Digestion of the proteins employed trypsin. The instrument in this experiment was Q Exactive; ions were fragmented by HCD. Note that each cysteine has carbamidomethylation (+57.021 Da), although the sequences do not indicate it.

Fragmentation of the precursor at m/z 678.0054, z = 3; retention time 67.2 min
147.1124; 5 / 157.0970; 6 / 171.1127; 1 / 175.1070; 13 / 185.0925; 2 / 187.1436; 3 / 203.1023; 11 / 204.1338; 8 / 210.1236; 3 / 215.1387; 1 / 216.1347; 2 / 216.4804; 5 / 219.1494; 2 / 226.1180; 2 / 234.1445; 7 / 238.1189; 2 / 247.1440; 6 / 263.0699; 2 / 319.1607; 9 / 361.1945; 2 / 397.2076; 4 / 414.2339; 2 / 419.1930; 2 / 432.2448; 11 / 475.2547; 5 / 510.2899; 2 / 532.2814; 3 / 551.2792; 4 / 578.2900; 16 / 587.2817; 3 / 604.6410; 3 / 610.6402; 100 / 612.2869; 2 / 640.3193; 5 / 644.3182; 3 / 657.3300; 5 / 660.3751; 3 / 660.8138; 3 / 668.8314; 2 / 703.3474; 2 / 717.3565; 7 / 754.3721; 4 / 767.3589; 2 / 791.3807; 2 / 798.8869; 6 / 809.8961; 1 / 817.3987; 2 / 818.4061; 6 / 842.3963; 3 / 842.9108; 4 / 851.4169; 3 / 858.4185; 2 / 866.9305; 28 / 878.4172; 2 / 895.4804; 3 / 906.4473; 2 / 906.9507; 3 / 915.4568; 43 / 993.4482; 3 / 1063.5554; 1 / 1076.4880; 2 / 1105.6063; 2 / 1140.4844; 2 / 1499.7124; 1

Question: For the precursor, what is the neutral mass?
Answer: (m/z − 1.00728) × 3 = 2030.994 Da.

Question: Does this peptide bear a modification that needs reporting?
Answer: No reportable modification.

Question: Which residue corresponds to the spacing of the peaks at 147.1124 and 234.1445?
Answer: The residue matching the gap of 87.0321 is serine (S), residue mass 87.0320.

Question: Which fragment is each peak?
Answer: 147.1124 = y1; 175.1070 = a2; 185.0925 = b2-H2O; 203.1023 = b2; 216.1347 = y2-H2O; 234.1445 = y2; 397.2076 = b4; 510.2899 = y4; 532.2814 = y8(2+); 551.2792 = int PPQLD; 578.2900 = y14(3+); 587.2817 = int YFLY; 610.6402 = y15(3+); 640.3193 = y10(2+); 644.3182 = y16(3+); 754.3721 = y12(2+); 809.8961 = b14-NH3(2+); 818.4061 = b14(2+); 858.4185 = y14-NH3(2+); 866.9305 = y14(2+); 906.4473 = y15-H2O(2+); 906.9507 = y15-NH3(2+); 915.4568 = y15(2+); 1063.5554 = y8

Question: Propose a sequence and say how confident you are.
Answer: TTPPQLDTDRSYFLYSK
Assignment confidence: 99%